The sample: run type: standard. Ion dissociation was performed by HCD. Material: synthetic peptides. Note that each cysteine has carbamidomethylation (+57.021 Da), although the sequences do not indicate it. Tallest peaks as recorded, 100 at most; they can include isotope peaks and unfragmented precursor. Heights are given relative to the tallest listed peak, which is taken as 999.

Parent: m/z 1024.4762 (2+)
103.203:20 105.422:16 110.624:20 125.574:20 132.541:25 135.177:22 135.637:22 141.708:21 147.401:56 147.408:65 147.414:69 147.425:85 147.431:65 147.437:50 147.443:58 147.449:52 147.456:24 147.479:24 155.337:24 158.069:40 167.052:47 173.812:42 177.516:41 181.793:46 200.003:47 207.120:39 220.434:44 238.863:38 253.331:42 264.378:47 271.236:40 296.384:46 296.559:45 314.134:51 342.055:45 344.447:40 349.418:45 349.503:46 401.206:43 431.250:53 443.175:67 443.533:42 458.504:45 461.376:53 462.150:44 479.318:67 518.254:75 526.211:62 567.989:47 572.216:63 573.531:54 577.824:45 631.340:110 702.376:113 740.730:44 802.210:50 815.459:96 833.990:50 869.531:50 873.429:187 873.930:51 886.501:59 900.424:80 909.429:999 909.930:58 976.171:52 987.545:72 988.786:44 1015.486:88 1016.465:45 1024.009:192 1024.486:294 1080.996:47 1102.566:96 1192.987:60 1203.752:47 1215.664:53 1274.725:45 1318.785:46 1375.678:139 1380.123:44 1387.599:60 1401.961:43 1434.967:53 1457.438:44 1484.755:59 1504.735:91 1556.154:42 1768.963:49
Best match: ETPSEECLDTALALQDQK [0.99]
Formula: C84H138N22O35S
Precursor error: -1.8 ppm
Matched intensity: 38%
Cleavages seen: 11 of 17
Observed mass: 2046.938 Da
Peak labels: int. PSE = 314.134 | int. PSEE = 443.175 | y4 = 518.254 | b5-H2O = 526.211 | y5 = 631.340 | y6 = 702.376 | y7 = 815.459 | y8 = 886.501 | y16-H2O++ = 900.424 | y16++ = 909.429 | y16++ isotope = 909.930 | y9 = 987.545 | parent-H2O++ = 1015.486 | y10 = 1102.566 | y11 = 1215.664 | y12 = 1375.678 | y13 = 1504.735